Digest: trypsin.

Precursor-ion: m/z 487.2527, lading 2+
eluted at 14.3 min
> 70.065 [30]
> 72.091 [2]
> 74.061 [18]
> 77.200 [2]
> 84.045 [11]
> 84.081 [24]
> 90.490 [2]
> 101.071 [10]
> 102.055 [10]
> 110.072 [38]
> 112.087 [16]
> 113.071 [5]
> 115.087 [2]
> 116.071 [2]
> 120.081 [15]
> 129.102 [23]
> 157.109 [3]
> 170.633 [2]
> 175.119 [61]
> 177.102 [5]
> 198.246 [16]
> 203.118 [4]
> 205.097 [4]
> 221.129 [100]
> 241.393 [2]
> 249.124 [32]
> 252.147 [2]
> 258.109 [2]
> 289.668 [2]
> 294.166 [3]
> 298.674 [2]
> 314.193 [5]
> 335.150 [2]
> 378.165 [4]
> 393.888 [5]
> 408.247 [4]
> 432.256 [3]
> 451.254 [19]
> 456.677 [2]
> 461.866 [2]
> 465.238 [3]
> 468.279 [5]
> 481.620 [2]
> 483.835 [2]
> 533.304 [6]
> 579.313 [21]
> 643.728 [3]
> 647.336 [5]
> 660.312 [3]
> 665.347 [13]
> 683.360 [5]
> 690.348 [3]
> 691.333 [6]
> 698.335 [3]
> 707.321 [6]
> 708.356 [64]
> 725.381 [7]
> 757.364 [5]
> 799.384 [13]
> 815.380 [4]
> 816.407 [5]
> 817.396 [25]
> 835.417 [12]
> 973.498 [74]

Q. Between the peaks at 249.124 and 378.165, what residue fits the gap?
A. The distance between the peaks is 129.041, which fits the residue mass of glutamate (E), 129.043.

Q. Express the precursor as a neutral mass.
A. Neutral mass: 972.491 Da; formula: (m/z − 1.00728) × 2.

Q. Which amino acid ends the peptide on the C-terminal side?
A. Arginine, i.e. R.

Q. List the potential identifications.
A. TFEQHRR (prob. 95%)

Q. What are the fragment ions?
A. a2+ = 221.129; precursor+ = 973.498; y5-NH3+ = 708.356; y1+ = 175.119; imm H = 110.072; b2+ = 249.124; y4-NH3+ = 579.313; y3-NH3+ = 451.254; a1+ = 74.061; imm R-NH3 = 112.087; imm F = 120.081; b6+ = 799.384; imm E-H2O = 84.045; imm E = 102.055; imm Q = 101.071; y5+ = 725.381; y2-NH3+ = 314.193; y3+ = 468.279; b3+ = 378.165; y1-H2O+ = 157.109; int. HR = 294.166; y4++ = 298.674; int. EQ = 258.109

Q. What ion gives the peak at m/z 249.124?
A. m/z 249.124 is b2+: the first 2 residues (TF), charge 1+.

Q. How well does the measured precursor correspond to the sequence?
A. We calculate m/z 487.2518, so the error is +1.9 ppm.

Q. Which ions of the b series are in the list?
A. b2, b3 and b6.

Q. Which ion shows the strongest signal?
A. At m/z 221.129: a2+, corresponding to the first 2 residues (TF), charge 1+, minus CO.